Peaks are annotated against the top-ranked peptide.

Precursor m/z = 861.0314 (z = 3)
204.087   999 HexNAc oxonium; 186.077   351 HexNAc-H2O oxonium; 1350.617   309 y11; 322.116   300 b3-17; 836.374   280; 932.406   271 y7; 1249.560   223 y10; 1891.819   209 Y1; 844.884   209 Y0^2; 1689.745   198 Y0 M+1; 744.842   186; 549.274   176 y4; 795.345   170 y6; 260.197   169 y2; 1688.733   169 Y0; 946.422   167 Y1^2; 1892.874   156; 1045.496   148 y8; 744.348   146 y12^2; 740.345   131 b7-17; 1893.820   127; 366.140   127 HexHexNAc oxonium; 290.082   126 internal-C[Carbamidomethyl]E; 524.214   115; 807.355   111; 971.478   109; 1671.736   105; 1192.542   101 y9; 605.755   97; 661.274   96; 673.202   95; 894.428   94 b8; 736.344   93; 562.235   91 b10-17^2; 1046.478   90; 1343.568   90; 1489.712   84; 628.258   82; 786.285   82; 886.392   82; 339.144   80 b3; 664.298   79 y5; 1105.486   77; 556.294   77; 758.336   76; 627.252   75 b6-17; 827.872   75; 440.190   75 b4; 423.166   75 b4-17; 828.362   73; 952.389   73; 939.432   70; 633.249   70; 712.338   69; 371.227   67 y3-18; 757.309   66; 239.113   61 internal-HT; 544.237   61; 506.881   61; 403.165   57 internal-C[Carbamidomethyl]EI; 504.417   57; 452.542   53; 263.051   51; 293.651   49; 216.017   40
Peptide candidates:
1. SN[Glycan:HexNAc2Hex3]HTGFLHMDC[Carbamidomethyl]EIK [90%]
Mods: an N-glycan of composition HexNAc2Hex3 on N2 and carbamidomethylation on C11
Monoisotopic mass: 2580.0619 Da
Bonds covered: 10 of 13
Protein: Inactive rhomboid protein 2 (RHBDF2, Q6PJF5)
Protein's organism: Homo sapiens
Neutral mass: 2580.072 Da
Order not fixed by the main ion series: S1-N2, C11-E12, I13-K14

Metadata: Taxonomy: Homo sapiens. Experimental condition: material: cells (anti-HA immunoprecipitate); genotype: HA-iRhom2 wild type; treatment: KRAS G12V expression; medium: DMEM high glucose with 10% FBS; extract: anti-HA pull-down, on-bead tryptic digest. The digestion used trypsin. Instrument used: Q Exactive. Fragmentation used: HCD.